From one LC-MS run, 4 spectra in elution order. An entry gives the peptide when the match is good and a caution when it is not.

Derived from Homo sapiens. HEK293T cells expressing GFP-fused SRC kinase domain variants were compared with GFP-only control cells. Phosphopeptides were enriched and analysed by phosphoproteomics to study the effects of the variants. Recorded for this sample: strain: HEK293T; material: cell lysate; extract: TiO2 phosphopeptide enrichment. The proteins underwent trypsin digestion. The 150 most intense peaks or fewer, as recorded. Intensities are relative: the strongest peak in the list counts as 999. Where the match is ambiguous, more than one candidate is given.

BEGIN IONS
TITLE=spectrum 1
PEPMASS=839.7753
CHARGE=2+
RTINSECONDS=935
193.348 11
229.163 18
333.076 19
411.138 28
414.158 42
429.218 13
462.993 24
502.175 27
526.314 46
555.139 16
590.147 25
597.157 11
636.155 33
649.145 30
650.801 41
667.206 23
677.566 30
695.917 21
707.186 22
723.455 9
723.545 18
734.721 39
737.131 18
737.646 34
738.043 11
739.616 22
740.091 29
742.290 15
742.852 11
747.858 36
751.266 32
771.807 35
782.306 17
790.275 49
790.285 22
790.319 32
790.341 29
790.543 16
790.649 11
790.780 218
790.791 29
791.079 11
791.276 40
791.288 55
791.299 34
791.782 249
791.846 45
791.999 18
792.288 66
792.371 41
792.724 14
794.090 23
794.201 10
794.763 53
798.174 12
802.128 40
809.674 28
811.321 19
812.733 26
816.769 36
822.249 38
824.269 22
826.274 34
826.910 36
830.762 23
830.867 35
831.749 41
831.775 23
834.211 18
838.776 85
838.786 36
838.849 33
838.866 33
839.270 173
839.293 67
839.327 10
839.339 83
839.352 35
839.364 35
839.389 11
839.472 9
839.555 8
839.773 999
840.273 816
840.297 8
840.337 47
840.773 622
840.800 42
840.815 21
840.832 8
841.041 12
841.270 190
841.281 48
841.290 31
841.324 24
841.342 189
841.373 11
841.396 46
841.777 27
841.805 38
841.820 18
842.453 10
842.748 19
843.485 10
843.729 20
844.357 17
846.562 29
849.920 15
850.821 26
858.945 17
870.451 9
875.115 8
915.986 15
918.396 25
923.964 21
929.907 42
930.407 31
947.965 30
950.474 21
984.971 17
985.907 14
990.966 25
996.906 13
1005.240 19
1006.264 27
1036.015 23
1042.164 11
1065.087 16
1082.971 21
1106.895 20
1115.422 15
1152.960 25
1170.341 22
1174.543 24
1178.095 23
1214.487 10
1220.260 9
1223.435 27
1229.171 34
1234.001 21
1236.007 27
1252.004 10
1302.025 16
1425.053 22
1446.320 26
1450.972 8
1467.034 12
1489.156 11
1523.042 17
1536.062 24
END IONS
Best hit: no peptide assigned

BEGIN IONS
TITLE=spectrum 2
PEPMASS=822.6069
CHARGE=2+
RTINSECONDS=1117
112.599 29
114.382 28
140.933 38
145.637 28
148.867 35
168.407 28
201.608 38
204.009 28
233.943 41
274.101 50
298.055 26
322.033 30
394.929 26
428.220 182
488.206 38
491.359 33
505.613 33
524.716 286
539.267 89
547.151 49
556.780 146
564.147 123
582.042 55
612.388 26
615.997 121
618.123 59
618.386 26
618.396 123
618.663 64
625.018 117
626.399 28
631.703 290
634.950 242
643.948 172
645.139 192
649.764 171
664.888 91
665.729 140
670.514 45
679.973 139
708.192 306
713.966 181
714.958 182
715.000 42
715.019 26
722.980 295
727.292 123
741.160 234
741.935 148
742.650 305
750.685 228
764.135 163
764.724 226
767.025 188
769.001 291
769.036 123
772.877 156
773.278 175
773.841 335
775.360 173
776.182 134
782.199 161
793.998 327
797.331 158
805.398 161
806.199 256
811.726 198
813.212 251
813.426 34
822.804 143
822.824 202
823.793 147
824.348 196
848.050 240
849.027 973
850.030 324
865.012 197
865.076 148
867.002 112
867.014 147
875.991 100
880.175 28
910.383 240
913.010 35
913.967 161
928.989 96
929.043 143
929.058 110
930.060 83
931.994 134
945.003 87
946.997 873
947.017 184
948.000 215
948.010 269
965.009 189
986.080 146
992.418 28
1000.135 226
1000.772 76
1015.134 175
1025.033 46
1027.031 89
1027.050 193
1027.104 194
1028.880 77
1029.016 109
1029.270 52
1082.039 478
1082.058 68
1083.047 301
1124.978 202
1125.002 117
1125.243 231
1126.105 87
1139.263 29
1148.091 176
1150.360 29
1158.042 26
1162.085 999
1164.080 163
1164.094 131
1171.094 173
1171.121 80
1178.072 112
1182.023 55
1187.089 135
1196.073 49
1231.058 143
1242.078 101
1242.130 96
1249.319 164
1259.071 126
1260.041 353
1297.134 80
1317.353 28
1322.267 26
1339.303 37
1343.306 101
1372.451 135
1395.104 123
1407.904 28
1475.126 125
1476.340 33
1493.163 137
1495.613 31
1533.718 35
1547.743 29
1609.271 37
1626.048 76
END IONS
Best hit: unidentified

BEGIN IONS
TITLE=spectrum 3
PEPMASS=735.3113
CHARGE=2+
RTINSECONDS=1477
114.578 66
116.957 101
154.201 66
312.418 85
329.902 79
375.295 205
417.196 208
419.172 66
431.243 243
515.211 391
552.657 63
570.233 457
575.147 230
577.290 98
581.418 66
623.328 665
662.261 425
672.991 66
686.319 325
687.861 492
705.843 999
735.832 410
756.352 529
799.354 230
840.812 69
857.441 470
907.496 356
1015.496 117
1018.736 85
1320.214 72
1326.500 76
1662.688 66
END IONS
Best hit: DRM(ox)TVHS(ph)GQTNK
Match probability: 20%
Next best: DRM(ox)TVHSGQT(ph)NK - 5%
Fragment assignments (top candidate):
* 419.172 = b(3)
* 756.352 = b(6)
* 662.261 = b(11)++
* 686.319 = p-H3PO4++

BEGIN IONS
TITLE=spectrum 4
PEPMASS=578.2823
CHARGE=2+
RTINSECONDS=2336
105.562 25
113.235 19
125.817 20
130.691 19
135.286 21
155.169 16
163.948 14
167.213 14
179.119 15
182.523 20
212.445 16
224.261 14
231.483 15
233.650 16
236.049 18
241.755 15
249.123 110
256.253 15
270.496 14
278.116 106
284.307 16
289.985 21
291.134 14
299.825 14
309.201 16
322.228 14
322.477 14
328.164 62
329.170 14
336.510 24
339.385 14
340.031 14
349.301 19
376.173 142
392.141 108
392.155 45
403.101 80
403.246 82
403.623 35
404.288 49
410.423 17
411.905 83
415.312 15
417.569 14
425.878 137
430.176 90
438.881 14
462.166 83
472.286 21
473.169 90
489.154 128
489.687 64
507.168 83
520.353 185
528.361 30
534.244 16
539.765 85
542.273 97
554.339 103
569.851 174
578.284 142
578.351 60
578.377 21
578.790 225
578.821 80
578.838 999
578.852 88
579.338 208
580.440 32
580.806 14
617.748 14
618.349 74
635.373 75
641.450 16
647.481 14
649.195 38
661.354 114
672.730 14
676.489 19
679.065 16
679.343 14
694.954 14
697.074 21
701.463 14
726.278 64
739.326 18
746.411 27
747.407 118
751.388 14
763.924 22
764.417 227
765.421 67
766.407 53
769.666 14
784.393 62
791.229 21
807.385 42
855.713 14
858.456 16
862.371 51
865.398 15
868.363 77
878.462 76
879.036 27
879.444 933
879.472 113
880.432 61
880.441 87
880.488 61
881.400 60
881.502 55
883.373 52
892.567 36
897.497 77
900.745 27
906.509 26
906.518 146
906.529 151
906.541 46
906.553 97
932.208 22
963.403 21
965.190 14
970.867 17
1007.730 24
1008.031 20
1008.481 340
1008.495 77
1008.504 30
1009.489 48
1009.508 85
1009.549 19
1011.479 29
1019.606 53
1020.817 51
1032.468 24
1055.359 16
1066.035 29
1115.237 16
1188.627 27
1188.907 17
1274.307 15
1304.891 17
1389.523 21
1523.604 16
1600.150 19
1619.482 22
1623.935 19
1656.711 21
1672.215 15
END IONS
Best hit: unidentified